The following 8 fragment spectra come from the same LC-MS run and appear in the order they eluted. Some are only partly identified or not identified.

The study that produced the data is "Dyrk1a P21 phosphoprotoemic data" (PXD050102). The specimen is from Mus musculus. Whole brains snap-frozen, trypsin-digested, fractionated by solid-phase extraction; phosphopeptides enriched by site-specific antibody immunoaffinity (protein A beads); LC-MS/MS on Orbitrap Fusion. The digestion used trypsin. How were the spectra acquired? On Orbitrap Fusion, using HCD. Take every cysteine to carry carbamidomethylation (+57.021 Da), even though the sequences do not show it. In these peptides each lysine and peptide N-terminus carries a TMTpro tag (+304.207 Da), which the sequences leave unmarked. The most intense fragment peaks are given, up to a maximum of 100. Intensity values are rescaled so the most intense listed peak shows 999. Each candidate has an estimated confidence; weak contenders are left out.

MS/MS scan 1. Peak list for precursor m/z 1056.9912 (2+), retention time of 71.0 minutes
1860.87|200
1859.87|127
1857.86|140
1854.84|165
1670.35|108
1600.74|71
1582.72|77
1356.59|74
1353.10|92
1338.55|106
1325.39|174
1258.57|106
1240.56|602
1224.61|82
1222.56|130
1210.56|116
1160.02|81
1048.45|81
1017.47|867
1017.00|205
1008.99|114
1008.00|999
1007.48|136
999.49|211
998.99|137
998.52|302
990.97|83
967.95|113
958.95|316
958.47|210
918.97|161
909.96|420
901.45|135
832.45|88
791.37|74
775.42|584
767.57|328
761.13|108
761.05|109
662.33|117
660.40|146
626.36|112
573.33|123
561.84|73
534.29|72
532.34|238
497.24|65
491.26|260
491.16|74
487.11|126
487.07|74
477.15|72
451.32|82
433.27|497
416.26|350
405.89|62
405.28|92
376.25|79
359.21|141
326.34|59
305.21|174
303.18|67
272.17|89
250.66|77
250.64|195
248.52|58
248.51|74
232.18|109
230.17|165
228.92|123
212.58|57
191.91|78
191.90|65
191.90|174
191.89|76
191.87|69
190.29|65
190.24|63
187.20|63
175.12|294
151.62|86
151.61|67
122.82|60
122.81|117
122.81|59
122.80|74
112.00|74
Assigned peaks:
175.12	y1+ +R
303.18	y2+ +Q
416.26	y3+ +I
662.33	y5+ +MD
791.37	y6+ +E
1017.47	y8+ +PE
1338.55	y11+ +GPS(ph)
433.27	b1+ +Q
532.34	b2+ +V
660.40	b3+ +Q
775.42	b4+ +N(deam)
832.45	b5+ +G
1240.56	y11-H3PO4+
1582.72	y14-H3PO4+
998.52	b7-H3PO4+
1224.61	b9-H3PO4+
405.28	a1+
1008.00	parent-H3PO4++
305.21	tag ion
Possible identities: {"QVQN(deam)GPS(ph)PEEMDIQR": "fairly high"}
PTMs: deamidation on N4 and phosphorylation on S7; Chemical formula: C78[13C]7H139N22[15N]2O34PS; Protein's organism: Mus musculus

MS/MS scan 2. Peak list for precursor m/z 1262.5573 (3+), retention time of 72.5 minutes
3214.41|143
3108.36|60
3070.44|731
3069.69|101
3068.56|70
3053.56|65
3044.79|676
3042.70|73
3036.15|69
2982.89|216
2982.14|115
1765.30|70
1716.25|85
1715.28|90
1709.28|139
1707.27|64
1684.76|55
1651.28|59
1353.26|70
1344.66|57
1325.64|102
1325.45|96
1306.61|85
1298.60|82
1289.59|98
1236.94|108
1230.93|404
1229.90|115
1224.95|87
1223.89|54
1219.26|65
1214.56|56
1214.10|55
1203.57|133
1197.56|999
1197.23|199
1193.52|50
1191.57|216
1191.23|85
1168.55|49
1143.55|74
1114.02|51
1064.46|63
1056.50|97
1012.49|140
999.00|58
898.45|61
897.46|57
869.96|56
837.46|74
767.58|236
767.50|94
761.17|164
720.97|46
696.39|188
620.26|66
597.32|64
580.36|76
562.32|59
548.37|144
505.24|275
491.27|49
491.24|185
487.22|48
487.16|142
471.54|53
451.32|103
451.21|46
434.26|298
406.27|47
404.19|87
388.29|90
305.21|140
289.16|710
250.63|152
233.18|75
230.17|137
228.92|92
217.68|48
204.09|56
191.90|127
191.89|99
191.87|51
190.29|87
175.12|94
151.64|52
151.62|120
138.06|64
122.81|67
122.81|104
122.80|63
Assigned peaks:
175.12	y1+ +R
289.16	y3+ +GG
404.19	y4+ +D
505.24	y5+ +T
620.26	y6+ +D
1064.46	y10+
1193.52	y11+ +Q(deam)
869.96	y13++ +KL
999.00	y15++ +EE
1056.50	y16++ +D
1114.02	y17++ +D
434.26	b1+ +E
597.32	b2+ +Y
696.39	b3+ +V
897.46	b5+ +SN
1012.49	b6+ +D
487.22	y5-H2O+
406.27	a1+
1229.90	parent-H3PO4+++
305.21	tag ion
Possible identities: {"EYVSNDAT(ph)QS(ph)DDEEKLQ(deam)SQQTDTDGGR": "fairly high"}
PTMs: phosphorylation on T8, phosphorylation on S10 and deamidation on Q17; Chemical formula: C135[13C]14H237N37[15N]4O69P2; Protein's organism: Mus musculus

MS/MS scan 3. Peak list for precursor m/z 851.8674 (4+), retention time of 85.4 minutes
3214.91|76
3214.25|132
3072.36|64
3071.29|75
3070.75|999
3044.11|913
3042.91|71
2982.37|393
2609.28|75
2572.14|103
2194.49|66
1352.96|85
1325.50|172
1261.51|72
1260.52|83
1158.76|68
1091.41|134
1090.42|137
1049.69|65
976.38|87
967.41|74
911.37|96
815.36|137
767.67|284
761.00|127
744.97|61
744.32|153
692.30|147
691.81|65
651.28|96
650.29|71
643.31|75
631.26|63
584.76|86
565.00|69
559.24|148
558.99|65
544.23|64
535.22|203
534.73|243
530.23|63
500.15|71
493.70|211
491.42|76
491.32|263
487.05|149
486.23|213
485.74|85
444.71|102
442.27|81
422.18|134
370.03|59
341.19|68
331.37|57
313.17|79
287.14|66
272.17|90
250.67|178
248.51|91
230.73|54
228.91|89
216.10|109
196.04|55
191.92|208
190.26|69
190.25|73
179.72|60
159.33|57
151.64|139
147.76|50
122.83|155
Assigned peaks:
422.18	y3+ +CSR
559.24	y4+ +H
744.32	y6+ +GQ
815.36	y7+ +A
1090.42	y9+ +DC
1260.52	y11+ +GL
442.27	b1+ +H
493.70	b5++
544.23	b6++ +T
444.71	b5-H3PO4++
535.22	b6-H2O++
584.76	b7-H2O++
692.30	b9-H2O++
Possible identities: {"HN(deam)S(ph)FDTVNTALVEDSEGLDCAGQHCSR": "medium", "HNS(ph)FDTVNTALVEDSEGLDCAGQHCSR with an M+1 precursor": "very low"}
Either deamidation, or the instrument picked a heavier isotope.
Protein's organism: Mus musculus

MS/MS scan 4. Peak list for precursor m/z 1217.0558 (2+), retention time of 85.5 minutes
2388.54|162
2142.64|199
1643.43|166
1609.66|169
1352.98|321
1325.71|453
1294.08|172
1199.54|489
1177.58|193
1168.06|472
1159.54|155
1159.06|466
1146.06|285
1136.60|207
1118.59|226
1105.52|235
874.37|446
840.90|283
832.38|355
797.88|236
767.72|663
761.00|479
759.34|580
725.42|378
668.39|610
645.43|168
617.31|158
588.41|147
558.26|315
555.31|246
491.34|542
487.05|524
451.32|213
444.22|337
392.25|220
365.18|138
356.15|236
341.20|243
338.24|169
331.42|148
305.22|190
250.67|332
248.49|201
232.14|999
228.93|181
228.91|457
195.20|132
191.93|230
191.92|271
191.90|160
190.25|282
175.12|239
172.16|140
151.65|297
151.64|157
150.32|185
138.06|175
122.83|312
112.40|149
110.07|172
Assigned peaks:
175.12	y1+ +R
232.14	y2+ +G
444.22	y4+ +PN(deam)
558.26	y5+ +N
759.34	y7+ +SN
392.25	b1+ +S
555.31	b2+ +Y
668.39	b3+ +L
725.42	b4+ +G
1136.60	b9-H3PO4+
305.22	tag ion
Possible identities: {"SYLGPGS(ph)TSPLDNSNNPN(deam)GR with an M+1 precursor": "fairly high"}
PTMs: phosphorylation on S7 and deamidation on N18; Chemical formula: C92[13C]7H156N27[15N]2O40P; Protein's organism: Mus musculus

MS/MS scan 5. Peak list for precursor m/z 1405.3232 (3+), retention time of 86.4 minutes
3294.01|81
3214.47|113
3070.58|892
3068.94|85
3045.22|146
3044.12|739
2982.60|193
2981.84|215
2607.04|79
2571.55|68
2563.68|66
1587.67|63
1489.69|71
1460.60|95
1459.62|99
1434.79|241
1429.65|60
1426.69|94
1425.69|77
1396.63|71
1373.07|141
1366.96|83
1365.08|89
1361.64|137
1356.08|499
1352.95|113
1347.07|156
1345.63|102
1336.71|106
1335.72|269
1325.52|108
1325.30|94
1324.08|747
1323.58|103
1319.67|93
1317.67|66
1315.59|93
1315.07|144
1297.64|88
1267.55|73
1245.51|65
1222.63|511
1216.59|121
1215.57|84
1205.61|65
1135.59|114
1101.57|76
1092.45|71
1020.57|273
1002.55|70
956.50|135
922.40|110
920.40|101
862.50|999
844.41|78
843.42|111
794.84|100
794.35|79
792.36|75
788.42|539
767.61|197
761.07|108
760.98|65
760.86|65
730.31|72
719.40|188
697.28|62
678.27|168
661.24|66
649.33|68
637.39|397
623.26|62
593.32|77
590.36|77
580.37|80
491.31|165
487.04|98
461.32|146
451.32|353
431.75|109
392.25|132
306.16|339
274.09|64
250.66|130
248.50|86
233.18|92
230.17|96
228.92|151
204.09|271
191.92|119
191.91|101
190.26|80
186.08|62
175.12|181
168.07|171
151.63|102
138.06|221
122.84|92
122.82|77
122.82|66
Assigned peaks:
451.32	y1+ +K
580.37	y2+ +E
637.39	y3+ +G
862.50	y5+ +PQ
431.75	y5++
1020.57	y7+ +GT
1135.59	y8+ +D
1222.63	y9+ +S
1335.72	y10+ +I
1434.79	y11+ +V
461.32	b1+ +R
590.36	b2+ +E
719.40	b3+ +E
1245.51	b7+
623.26	b7++
1459.62	b9+ +VD
730.31	b9++
1587.67	b10+ +Q
794.35	b10++
1002.55	y7-H2O+
1205.61	y9-NH3+
1426.69	y24-NH3++
788.42	b4-H3PO4+
1361.64	b9-H3PO4+
1489.69	b10-H3PO4+
Possible identities: {"REES(ph)PM(ox)DVDQPS(ph)PSAQDTQSIVISDGTPQGEK with an M+1 precursor": "low", "REES(ph)PM(ox)DVDQPSPS(ph)AQDTQSIVISDGTPQGEK with an M+1 precursor": "very low", "REES(ph)PM(ox)DVDQPSPSAQDTQS(ph)IVISDGTPQGEK with an M+1 precursor": "very low", "REES(ph)PM(ox)DVDQPSPSAQDT(ph)QSIVISDGTPQGEK with an M+1 precursor": "very low"}
Localization is not certain.
Protein's organism: Mus musculus

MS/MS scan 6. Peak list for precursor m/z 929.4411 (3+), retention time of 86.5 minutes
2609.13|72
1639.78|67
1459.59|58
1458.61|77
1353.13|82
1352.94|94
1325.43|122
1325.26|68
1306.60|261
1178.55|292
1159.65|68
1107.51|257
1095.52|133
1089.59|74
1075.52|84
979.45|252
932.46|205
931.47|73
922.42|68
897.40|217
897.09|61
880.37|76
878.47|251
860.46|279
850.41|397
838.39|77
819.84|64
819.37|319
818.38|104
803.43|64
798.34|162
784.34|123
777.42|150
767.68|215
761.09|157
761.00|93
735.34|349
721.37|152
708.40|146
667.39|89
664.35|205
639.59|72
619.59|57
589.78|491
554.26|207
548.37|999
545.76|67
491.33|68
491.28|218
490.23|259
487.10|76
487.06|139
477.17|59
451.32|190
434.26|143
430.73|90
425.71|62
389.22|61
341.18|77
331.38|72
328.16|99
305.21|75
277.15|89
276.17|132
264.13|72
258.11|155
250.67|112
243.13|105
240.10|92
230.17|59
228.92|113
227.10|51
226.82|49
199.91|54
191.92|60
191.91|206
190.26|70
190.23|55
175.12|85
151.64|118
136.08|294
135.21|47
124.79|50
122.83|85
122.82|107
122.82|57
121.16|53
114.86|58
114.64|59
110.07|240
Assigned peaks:
451.32	y1+ +K
548.37	y2+ +P
708.40	y3+ +C
1075.52	y6+ +VTS(ph)
434.26	b1+ +E
664.35	b3+ +TE
721.37	b4+ +G
850.41	b5+ +E
979.45	b6+ +E
1107.51	b7+ +Q
1178.55	b8+ +A
1306.60	b9+ +Q
777.42	y4-H3PO4+
389.22	y4-H3PO4++
878.47	y5-H3PO4+
328.16	int(QAQ)
136.08	imm(Y)
305.21	tag ion
Possible identities: {"ETEGEEQAQYLQVTS(ph)CPK with an M+1 precursor": "high"}
PTMs: phosphorylation on S15; Chemical formula: C103[13C]14H188N25[15N]4O44PS; Protein's organism: Mus musculus

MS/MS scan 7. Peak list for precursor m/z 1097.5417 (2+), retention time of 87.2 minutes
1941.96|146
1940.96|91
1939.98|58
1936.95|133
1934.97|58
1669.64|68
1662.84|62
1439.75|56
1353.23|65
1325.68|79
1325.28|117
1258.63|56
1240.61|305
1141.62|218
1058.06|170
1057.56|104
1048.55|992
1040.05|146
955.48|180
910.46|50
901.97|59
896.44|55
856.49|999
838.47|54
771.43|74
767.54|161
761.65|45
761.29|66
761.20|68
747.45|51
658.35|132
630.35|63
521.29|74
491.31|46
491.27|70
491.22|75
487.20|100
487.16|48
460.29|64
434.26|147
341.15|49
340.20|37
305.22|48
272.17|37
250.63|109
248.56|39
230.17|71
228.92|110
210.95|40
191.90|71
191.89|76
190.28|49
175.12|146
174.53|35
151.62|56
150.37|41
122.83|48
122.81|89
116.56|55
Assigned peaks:
175.12	y1+ +R
460.29	y4+ +TAI
856.49	y8+
1141.62	y11+ +GLD
434.26	b1+ +E
521.29	b2+ +S
658.35	b3+ +H
771.43	b4+ +L
838.47	y8-H2O+
1325.68	y13-H3PO4+
1662.84	y16-H3PO4+
955.48	b6-H3PO4+
1240.61	b9-H3PO4+
630.35	a3+
1048.55	parent-H3PO4++
305.22	tag ion
Possible identities: {"ESHLS(ph)N(deam)GLDPVAETAIR": "fairly high"}
PTMs: phosphorylation on S5 and deamidation on N6; Chemical formula: C84[13C]7H150N23[15N]2O35P

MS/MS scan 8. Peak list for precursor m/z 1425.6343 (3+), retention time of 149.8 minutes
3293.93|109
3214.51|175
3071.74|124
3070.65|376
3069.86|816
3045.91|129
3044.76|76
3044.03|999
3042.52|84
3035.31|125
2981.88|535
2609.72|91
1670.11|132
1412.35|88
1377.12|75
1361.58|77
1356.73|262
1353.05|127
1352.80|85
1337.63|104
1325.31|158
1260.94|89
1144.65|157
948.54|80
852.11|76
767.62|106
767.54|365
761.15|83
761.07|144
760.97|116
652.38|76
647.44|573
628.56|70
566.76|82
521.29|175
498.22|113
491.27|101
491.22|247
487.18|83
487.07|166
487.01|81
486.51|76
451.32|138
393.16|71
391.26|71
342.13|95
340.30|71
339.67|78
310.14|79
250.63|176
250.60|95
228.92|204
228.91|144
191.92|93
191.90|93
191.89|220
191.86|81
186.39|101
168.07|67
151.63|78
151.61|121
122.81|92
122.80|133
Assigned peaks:
451.32	y1+ +K
647.44	y3+ +PV
948.54	y6+ +DAD
1144.65	y8+ +PV
1356.73	y10+ +PD
521.29	b2+ +TD
Possible identities: {"TDPACLET(ph)GQDSEDDSGEPEDWVPDPVDADPVK with an M+1 precursor": "very low", "TDPACLETGQDS(ph)EDDSGEPEDWVPDPVDADPVK with an M+1 precursor": "very low", "TDPACLETGQDSEDDS(ph)GEPEDWVPDPVDADPVK with an M+1 precursor": "very low"}
Localization is not certain.